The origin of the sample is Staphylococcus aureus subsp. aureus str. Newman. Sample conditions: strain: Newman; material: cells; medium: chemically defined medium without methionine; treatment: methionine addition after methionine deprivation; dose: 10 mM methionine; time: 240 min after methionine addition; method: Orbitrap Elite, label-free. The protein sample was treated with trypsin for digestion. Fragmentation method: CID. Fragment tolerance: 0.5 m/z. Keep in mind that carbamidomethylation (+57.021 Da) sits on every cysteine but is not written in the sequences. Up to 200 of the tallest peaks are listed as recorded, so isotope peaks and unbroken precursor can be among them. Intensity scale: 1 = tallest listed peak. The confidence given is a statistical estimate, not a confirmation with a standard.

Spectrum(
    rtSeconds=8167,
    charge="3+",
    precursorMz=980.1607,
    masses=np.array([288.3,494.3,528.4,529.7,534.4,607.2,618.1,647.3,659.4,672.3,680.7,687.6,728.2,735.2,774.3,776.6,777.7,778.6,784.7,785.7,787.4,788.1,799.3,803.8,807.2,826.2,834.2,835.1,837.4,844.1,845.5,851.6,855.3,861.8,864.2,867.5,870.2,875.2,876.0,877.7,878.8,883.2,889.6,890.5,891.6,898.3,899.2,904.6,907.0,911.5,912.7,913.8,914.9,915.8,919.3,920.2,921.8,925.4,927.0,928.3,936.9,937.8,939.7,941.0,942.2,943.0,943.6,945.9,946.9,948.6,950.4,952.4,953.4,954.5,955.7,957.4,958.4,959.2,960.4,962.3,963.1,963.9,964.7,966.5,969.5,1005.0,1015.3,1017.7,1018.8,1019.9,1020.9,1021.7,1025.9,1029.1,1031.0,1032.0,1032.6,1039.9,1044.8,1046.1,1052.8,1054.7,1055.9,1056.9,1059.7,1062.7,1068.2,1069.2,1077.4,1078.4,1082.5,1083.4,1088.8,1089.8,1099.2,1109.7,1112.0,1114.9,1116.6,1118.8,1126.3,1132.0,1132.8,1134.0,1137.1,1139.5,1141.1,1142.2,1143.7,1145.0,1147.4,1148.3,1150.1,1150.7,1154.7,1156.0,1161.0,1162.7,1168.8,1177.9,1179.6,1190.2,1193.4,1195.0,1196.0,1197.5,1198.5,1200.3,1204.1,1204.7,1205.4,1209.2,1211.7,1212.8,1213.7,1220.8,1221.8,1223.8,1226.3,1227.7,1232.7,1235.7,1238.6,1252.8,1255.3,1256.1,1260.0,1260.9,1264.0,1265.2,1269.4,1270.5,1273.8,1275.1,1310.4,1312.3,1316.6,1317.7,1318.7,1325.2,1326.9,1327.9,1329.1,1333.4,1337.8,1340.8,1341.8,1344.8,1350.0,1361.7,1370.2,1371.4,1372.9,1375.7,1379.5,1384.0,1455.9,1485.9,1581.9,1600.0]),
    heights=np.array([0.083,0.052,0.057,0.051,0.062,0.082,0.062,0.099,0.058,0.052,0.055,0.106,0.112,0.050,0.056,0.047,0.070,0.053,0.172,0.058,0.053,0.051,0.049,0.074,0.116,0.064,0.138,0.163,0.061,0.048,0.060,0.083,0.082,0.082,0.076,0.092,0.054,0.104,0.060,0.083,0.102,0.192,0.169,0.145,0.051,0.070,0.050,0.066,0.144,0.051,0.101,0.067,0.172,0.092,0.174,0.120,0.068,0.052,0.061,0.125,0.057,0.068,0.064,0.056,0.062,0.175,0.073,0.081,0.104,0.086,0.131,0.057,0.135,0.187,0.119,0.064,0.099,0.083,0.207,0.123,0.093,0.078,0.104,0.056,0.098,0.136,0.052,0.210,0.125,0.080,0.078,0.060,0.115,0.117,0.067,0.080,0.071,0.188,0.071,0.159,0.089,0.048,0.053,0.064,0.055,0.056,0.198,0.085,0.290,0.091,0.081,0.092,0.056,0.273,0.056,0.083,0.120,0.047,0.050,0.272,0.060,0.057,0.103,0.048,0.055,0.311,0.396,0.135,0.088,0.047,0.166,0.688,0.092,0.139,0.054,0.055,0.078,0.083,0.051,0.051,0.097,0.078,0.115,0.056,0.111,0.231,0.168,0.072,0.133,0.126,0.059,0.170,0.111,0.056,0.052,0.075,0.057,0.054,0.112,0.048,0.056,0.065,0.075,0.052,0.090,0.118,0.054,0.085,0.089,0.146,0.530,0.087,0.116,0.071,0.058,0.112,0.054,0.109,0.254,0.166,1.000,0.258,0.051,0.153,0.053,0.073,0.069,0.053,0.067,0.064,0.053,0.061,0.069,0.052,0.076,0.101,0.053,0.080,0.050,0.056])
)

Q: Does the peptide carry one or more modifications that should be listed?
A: No reportable modification.

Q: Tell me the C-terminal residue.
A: Arginine, i.e. R.

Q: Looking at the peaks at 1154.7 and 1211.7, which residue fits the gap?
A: gap=57.0; residue=glycine (G); residue mass=57.0

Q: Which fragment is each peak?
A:
288.3: y2
534.4: y4
647.3: y5
1017.7: y8
1154.7: y9
1211.7: y10
1340.8: y11
728.2: y12 2+
784.7: y13 2+
834.2: y14 2+
1141.1: y19 2+
1312.3: y22 2+
659.4: b6
787.4: b7
1143.7: b10
889.6: y7 or y15-H2O 2+
1018.8: y8 isotope
1212.8: y10 isotope
1341.8: y11 isotope

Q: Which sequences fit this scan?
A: IAMDDLKNELEVINEGHQIELMDLR [99%]

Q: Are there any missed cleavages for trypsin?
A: Cleavage did not occur after K7; the total is 1.

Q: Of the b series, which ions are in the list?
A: b6, b7 and b10.